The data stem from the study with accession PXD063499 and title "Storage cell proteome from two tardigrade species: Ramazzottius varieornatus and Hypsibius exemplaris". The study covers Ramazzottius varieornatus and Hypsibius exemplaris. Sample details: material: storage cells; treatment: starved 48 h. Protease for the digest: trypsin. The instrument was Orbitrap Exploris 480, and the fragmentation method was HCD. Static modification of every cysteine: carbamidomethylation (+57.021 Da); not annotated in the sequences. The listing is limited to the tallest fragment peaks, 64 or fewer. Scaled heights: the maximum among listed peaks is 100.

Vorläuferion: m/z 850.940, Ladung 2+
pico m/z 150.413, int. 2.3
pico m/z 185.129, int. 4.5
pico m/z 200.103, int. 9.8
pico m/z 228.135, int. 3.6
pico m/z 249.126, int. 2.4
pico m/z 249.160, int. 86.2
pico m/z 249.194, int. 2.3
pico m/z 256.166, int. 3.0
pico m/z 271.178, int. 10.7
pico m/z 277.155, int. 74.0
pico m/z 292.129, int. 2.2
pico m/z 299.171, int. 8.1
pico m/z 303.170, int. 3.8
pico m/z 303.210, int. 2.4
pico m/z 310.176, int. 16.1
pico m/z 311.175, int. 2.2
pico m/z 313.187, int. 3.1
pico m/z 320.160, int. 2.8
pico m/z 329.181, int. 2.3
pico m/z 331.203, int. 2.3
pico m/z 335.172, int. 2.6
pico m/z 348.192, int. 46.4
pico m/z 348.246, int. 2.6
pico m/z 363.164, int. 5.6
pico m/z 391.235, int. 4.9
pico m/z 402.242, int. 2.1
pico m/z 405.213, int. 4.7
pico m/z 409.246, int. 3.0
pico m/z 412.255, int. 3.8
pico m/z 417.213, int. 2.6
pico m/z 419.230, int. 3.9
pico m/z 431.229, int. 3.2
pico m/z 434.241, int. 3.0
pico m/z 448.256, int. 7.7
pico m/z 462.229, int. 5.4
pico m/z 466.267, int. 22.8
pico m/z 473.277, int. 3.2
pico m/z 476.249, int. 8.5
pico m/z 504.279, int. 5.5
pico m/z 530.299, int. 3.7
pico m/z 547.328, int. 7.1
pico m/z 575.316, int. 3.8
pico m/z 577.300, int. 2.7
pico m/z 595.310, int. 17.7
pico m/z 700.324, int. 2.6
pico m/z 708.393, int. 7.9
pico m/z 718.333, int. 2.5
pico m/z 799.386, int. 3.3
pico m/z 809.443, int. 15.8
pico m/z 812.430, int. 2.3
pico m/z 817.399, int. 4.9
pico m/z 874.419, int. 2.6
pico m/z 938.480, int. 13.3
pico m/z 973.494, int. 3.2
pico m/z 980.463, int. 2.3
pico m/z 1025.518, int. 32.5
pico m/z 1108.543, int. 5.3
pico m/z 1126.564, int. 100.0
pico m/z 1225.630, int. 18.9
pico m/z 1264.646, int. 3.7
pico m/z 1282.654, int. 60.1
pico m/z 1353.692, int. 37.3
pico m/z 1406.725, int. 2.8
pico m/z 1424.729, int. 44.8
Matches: {"YLAAGVTSETIEGVYK": "confident, 99%"}
PTMs: none
Chemical formula: C77H121N17O26
Explained intensity: 87%
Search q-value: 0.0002
Protein match: Large ribosomal subunit protein uL18 (RvY_14502, A0A1D1VZZ3)
Protein positions: 245-260
Measured neutral mass: 1699.865 Da
Order taken from the database: Y1-L2, Y15-K16
Peak labels:
int(LA): 185.13
int(AAG): 200.10
int(AGV): 228.14
a2: 249.16
int(LAA): 256.17
b2: 277.16
int(AAGV): 299.17
y2: 310.18
int(LAAG): 313.19
int(GVY): 320.16
int(AGVT): 329.18
b3: 348.19
y3-H2O: 391.24
y3: 409.25
b4: 419.23
y4-H2O: 448.26
y4: 466.27
b5: 476.25
a6: 547.33
b6: 575.32
y5-H2O: 577.30
y5: 595.31
y6: 708.39
y7: 809.44
y8: 938.48
y9: 1025.52
y10-H2O: 1108.54
y10: 1126.56
y11: 1225.63
y12-H2O: 1264.65
y12: 1282.65
y13: 1353.69
y14-H2O: 1406.73
y14: 1424.73